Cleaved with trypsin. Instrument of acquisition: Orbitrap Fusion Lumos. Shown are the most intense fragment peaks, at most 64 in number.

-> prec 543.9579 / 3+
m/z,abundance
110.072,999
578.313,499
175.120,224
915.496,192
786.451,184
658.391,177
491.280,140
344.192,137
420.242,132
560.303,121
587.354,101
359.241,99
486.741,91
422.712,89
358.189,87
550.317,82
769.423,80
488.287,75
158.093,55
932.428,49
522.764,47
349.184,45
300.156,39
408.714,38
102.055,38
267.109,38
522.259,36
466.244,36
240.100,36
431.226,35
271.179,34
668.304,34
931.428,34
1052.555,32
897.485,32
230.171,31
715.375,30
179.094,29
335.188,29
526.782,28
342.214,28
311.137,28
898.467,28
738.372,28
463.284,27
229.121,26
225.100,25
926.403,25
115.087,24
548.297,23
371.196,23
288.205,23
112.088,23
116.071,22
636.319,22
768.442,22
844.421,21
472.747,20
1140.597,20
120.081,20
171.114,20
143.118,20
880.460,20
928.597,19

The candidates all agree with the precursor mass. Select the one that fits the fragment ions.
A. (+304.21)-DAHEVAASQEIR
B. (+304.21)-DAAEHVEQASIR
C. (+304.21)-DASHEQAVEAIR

(+304.21)-DASHEQAVEAIR, choice C.

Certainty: confident, 99%
Assigned peaks:
175.120: y1+
288.205: y2+
359.241: y3+
488.287: y4+
587.354: y5+
658.391: y6+
786.451: y7+
915.496: y8+
1052.555: y9+
526.782: y9++
420.242: b1+
491.280: b2+
578.313: b3+
715.375: b4+
358.189: b4++
844.421: b5+
422.712: b5++
486.741: b6++
522.259: b7++
636.319: b9++
158.093: y1-NH3+
271.179: y2-NH3+
342.214: y3-NH3+
768.442: y7-H2O+
769.423: y7-NH3+
897.485: y8-H2O+
898.467: y8-NH3+
560.303: b3-H2O+
349.184: b4-H2O++
463.284: a2+
550.317: a3+
143.118: int AV-CO
171.114: int AV
225.100: int SH
229.121: int VE
267.109: int HE
300.156: int AVE
371.196: int AVEA
102.055: E immonium
110.072: H immonium
112.088: R-NH3 immonium
522.764: b7++ iso1